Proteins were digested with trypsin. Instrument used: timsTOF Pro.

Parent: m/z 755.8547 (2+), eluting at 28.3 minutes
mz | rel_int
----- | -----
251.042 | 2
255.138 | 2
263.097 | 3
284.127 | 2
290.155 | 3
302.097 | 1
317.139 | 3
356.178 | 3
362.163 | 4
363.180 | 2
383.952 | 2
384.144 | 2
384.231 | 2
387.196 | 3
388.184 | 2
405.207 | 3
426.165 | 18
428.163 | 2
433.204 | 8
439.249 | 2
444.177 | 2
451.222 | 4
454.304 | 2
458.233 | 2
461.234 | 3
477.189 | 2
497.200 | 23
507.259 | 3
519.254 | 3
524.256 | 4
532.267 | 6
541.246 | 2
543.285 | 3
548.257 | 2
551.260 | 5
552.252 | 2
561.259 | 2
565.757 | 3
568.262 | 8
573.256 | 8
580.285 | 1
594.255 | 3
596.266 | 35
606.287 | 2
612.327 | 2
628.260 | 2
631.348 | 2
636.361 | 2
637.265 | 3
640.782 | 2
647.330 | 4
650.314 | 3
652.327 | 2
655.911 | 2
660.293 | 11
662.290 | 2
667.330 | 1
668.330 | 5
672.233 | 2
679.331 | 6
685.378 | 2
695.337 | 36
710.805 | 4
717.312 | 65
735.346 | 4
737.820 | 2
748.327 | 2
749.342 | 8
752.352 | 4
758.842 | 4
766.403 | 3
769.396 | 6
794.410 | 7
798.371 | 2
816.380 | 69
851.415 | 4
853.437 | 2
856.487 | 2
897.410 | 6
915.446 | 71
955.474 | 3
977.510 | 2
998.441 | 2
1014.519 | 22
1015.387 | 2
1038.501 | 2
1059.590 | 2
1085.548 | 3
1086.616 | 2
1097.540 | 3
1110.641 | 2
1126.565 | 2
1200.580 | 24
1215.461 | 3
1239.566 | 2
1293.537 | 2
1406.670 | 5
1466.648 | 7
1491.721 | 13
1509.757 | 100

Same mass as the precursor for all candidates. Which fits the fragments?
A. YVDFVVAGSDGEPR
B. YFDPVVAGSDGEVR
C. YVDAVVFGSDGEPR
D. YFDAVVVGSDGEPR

Selected: D, YFDAVVVGSDGEPR.

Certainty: secure, 99%
Peak assignments:
| m/z | ion |
|---|---|
| 458.233 | y4+ |
| 573.256 | y5+ |
| 660.293 | y6+ |
| 717.312 | y7+ |
| 816.380 | y8+ |
| 915.446 | y9+ |
| 1014.519 | y10+ |
| 1085.548 | y11+ |
| 543.285 | y11++ |
| 1200.580 | y12+ |
| 426.165 | b3+ |
| 497.200 | b4+ |
| 596.266 | b5+ |
| 695.337 | b6+ |
| 794.410 | b7+ |
| 851.415 | b8+ |
| 1239.566 | b12+ |
| 798.371 | y8-H2O+ |
| 302.097 | int DGE |
| 433.204 | int FDAV |